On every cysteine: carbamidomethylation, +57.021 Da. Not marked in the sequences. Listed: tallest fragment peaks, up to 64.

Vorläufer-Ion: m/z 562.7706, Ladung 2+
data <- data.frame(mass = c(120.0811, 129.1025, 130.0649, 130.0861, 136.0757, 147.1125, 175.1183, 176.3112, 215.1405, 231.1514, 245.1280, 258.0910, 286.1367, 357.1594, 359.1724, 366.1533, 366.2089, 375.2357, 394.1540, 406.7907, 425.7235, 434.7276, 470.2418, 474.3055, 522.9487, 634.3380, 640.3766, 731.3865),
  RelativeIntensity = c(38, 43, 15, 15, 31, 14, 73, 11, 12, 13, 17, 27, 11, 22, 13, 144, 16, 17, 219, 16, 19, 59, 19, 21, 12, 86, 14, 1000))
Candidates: no reliable match
Measured neutral mass: 1123.527 Da

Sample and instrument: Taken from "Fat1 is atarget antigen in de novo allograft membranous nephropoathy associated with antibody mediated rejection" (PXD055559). The sample was taken from Homo sapiens. Recorded for this sample: material: kidney allograft glomeruli (laser-microdissected, FFPE). The digesting enzyme was trypsin. Instrument = Q Exactive.